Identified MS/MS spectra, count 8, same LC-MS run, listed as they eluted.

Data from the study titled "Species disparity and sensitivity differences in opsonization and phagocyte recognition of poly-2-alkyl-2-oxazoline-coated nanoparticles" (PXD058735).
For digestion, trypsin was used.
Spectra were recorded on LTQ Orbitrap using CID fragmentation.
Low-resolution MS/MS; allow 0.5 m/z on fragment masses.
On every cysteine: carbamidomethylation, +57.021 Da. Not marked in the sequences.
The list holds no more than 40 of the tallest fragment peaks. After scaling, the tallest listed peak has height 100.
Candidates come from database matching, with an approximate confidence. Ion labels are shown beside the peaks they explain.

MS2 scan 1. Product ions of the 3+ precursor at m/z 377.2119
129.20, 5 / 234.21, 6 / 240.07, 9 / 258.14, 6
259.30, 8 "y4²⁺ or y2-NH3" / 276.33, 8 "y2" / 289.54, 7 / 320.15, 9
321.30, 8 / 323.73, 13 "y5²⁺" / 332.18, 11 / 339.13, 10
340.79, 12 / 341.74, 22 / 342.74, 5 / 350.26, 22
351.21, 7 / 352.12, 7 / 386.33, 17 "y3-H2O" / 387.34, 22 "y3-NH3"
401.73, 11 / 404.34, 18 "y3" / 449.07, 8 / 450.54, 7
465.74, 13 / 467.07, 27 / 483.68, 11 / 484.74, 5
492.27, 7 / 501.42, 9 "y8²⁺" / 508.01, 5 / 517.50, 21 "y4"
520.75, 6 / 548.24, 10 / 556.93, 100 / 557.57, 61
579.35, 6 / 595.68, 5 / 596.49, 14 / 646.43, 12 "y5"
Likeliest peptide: QKVQELQEK - 99%
Formula: C48H84N14O17 | Error: -0.0 ppm | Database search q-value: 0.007

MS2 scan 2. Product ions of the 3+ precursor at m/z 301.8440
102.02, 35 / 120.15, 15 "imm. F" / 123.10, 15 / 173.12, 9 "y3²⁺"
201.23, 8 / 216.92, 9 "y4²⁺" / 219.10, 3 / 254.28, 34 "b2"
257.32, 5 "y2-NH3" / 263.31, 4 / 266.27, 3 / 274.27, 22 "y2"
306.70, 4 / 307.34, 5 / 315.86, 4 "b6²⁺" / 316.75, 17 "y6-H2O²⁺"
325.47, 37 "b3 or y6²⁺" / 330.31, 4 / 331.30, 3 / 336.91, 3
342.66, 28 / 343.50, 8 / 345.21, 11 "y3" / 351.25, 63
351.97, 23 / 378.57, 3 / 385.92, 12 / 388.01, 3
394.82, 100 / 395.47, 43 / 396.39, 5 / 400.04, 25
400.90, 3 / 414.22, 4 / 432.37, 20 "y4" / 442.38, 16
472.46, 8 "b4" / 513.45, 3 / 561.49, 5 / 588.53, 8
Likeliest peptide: RPAFSAVR - 95%
Formula: C40H66N14O10 | Error: +1.7 ppm | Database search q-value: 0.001

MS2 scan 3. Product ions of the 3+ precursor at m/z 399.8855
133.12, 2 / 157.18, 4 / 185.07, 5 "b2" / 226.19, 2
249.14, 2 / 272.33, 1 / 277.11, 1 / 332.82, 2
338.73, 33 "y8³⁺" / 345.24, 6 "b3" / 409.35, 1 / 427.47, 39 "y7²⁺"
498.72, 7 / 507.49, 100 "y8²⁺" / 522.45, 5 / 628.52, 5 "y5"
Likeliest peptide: ALCPKPQIDR - 90%
Formula: C51H88N16O15S | Error: +0.9 ppm | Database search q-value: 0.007

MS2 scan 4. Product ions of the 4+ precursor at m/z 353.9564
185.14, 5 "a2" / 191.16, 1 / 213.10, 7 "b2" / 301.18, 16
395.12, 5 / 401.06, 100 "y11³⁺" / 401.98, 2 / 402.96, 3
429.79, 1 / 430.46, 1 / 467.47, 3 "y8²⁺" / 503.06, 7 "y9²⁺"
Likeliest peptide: LVPVAENVHGHLK - 90%
Formula: C64H105N19O17 | Error: +2.1 ppm | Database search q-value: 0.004

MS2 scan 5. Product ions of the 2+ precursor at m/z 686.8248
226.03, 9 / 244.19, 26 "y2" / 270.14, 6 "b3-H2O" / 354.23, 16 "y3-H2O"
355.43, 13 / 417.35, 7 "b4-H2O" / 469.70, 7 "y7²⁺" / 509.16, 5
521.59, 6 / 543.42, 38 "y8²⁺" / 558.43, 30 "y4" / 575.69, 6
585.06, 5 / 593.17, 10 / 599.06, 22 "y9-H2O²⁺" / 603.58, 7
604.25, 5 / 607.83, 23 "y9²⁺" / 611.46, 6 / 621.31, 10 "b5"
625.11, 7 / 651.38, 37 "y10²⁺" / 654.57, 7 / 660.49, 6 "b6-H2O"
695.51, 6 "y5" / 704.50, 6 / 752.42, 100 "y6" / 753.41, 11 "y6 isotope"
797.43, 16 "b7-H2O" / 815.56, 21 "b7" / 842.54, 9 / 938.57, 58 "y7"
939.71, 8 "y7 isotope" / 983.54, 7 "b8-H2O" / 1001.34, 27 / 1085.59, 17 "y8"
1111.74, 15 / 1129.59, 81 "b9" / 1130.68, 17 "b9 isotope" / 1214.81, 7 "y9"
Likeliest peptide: ASEFWGHWQPK - 99%
Formula: C66H85N17O16 | Error: -0.7 ppm | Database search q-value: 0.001

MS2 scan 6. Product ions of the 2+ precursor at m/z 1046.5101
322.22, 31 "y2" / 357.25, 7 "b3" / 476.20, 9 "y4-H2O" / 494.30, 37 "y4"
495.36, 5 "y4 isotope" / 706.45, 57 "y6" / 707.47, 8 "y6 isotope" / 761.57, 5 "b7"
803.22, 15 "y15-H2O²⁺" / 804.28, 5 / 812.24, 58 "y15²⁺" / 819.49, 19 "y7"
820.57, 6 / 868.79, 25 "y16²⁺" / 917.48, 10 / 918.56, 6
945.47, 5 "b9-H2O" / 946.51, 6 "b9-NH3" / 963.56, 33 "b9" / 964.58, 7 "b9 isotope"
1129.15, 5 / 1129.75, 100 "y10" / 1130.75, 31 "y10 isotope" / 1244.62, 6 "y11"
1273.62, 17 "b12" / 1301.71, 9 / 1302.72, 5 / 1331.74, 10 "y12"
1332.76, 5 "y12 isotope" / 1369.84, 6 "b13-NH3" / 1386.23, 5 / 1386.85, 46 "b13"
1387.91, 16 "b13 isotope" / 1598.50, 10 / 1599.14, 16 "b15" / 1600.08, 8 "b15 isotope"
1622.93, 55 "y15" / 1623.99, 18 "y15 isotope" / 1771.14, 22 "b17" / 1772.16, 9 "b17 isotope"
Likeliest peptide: NLEIPGHSDPNVIPDGDFR - 99%
Formula: C91H138N26O31 | Error: +1.7 ppm | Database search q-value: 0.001

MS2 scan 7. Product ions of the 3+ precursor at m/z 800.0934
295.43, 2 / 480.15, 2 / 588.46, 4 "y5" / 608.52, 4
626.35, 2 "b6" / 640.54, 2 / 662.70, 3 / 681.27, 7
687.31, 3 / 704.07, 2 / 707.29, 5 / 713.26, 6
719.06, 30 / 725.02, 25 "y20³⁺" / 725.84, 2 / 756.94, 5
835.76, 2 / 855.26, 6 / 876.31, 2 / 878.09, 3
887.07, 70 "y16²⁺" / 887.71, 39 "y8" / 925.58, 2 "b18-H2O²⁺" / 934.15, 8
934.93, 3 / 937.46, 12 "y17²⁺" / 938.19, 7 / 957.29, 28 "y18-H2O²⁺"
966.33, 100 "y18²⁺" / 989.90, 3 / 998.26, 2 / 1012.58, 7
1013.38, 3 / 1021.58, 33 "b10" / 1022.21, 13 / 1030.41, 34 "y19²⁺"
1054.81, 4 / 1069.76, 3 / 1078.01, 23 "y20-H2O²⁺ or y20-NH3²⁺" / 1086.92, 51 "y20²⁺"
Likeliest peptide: ILLQGTPVAQM[Oxidation]VEDAIDGDRLK - 90%
Formula: C103H176N28O35S | Error: +0.4 ppm | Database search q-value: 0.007

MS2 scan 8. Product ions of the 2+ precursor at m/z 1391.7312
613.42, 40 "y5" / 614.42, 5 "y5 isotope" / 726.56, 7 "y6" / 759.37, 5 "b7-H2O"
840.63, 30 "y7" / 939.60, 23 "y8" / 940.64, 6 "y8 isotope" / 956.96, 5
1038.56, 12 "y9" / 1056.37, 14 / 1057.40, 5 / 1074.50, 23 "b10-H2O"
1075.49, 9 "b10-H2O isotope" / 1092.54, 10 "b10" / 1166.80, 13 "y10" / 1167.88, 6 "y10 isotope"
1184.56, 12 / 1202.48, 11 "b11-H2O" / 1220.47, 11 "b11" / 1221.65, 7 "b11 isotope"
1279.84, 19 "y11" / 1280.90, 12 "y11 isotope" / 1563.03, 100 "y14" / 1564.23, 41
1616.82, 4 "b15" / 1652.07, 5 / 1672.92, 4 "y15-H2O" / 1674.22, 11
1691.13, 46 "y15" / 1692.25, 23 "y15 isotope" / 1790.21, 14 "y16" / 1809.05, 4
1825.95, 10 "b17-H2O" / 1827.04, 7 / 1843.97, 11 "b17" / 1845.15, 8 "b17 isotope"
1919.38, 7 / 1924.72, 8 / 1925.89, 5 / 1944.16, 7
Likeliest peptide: ETWTTSASEVQPSVLQVVNLPIVER - 90%
Formula: C123H200N32O41 | Error: -2.5 ppm | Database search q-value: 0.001